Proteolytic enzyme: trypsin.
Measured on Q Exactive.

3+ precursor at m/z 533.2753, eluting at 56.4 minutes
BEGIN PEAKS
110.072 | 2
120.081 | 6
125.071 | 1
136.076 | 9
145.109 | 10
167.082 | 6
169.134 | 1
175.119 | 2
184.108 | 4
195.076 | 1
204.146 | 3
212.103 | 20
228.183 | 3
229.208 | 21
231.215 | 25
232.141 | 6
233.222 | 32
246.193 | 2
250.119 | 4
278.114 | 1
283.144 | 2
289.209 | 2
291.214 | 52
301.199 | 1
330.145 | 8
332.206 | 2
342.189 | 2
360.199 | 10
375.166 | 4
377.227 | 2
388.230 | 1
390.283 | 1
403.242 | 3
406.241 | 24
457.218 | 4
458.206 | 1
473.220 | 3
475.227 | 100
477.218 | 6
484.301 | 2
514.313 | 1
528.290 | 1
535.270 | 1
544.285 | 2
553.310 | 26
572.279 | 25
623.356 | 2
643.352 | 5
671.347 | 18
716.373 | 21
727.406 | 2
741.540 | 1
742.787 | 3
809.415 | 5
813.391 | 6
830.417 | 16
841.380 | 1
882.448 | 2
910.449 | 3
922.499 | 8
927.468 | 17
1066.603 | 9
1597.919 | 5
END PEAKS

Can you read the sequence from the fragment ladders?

The uncharged mass of the precursor at m/z 533.2753 (3+) is 1596.804 Da.

y ladder, starting at 19.018 for water plus a proton, read from the C-terminus:
y1 291.214: +272.196 = K(+144.10)
y2 406.241: +115.027 = D
y3 553.310: +147.069 = F
y4 716.373: +163.063 = Y
y5 830.417: +114.044 = N
y6 927.468: +97.051 = P
Beyond the last y ion, up to the whole peptide (MH+): 670.34 = an unassigned stretch

The b ions, taken from the N-terminus, build up from a proton (1.007):
b1 232.141: +231.134 = S with the terminal +144.10
b2 360.199: +128.058 = Q
b3 475.227: +115.028 = D
b4 572.279: +97.052 = P
b5 671.347: +99.068 = V
b7 882.448: +211.101 = possibly N + P (order not shown)

The matched peptide is (itraq4)-SQDPVPNYFDK(itraq4), calculated mass 1596.803 Da.

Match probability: 0.99
Ions assigned: 291.214 y1, 406.241 y2, 553.310 y3, 716.373 y4, 830.417 y5, 927.468 y6, 232.141 b1, 360.199 b2, 475.227 b3, 572.279 b4, 671.347 b5, 882.448 b7, 388.230 y2-H2O, 813.391 y5-NH3, 910.449 y6-NH3, 342.189 b2-H2O, 457.218 b3-H2O, 204.146 a1, 332.206 a2, 544.285 a4, 643.352 a5, 184.108 internal PN-CO, 212.103 internal PN, 250.119 internal NY-CO, 278.114 internal NY, 375.166 internal PNY, 120.081 imm. F, 136.076 imm. Y, 145.109 cleaved tag